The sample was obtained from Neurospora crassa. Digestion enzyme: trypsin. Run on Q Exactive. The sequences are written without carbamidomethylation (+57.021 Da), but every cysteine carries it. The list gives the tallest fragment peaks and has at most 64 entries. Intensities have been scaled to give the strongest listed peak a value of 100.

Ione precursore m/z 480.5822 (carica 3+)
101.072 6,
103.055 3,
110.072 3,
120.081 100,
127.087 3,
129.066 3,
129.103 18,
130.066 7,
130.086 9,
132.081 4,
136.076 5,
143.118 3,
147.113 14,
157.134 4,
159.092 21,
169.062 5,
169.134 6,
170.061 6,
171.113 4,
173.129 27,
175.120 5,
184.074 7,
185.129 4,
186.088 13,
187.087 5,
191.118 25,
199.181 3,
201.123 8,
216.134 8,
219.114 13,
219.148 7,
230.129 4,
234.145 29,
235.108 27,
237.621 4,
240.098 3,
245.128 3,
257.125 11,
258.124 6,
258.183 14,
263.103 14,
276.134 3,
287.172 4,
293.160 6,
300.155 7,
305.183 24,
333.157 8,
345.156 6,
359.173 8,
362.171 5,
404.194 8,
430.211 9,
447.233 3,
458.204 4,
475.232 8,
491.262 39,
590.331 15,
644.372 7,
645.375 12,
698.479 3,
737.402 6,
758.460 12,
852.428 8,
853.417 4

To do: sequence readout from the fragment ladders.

Given a precursor m/z of 480.5822 and a charge of 3+, the neutral mass equals 1438.725 Da.

Start at 19.018 (water plus a proton) and follow the y series from the C-terminus:
y1 147.113: +128.095 = K
y2 234.145: +87.032 = S
y3 305.183: +71.038 = A
y4 491.262: +186.079 = W
y5 590.331: +99.069 = V
y6 737.402: +147.071 = F
y7 852.428: +115.026 = D
From: last y ion; to: whole peptide (MH+); difference: 587.30 = a stretch of undetermined residues

The b-ion series, read from the N-terminus, with a start of 1.007 (one proton):
b2 219.114: +218.107 = maybe A + F; order not shown
b3 276.134: +57.020 = G
b4 404.194: +128.060 = Q
b5 475.232: +71.038 = A

Across the two ladders, b 475.232 to the complement of y 852.428: 113.08 = L/I

Reading, N- to C-terminus: (218.107 Da)GQALDFVWASK (unresolved stretches are given as masses). I and L are not distinguished.

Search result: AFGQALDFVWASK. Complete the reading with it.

- AF: calculated 218.106, observed 218.107
Whole peptide: calculated 1438.725 Da, measured 1438.725.

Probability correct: 0.99
Peak identities: 101.072 = immonium Q | 120.081 = immonium F | 129.103 = y1-H2O | 130.086 = y1-NH3 | 147.113 = y1 | 157.134 = int(AL-CO) | 159.092 = immonium W | 185.129 = int(AL) | 186.088 = int(GQ) | 191.118 = a2 | 216.134 = y2-H2O | 219.114 = b2 | 234.145 = y2 | 235.108 = int(DF-CO) | 237.621 = y4-NH3^2 | 257.125 = int(GQA) | 258.124 = b3-H2O | 263.103 = int(DF) | 276.134 = b3 | 287.172 = y3-H2O | 300.155 = int(ALD) | 305.183 = y3 | 333.157 = int(FGQ) | 345.156 = int(WAS) | 362.171 = int(DFV) | 404.194 = b4 | 447.233 = a5 | 458.204 = b5-NH3 | 475.232 = b5 | 491.262 = y4 | 590.331 = y5 | 737.402 = y6 | 852.428 = y7